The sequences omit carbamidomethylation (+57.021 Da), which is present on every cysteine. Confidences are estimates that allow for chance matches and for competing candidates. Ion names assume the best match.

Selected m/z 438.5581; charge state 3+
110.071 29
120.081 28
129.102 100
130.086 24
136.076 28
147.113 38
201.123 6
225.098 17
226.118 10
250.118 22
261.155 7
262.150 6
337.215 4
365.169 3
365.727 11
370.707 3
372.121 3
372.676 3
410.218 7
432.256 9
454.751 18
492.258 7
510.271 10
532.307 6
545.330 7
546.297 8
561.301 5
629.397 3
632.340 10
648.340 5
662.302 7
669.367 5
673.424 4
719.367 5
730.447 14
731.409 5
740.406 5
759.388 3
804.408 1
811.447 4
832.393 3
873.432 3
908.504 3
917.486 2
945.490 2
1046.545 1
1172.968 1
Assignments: {"147.113": "y1", "261.155": "y2", "532.307": "y5", "669.367": "y6", "740.406": "y7", "370.707": "y7^2+", "811.447": "y8", "908.504": "y9", "454.751": "y9^2+", "129.102": "y1-H2O", "130.086": "y1-NH3", "510.271": "y10-NH3^2+", "250.118": "a2", "110.071": "H immonium", "136.076": "Y immonium"}
Peptide call: NYQPAAHSALNK
Assignment confidence: 99%
Monoisotopic mass: 1312.6524 Da; Precursor mass error: +0.1 ppm; Explained intensity: 60%; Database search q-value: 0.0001; Measured neutral mass: 1312.652 Da; Residues whose order the peaks leave open: N1-Q3, S8-L10

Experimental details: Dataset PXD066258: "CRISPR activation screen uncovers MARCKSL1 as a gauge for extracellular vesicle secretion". Sample: Homo sapiens. The study asks how cells balance plasma membrane budding and late endosome fusion in extracellular vesicle release, following up a CRISPRa screen that identified MARCKSL1 as a regulator of CD63 surface display. These runs are gel bands from TurboID proximity biotinylation pull-downs used to find MARCKSL1 interaction partners in human cells. For digestion, trypsin was used. MS2 fragmentation method: HCD.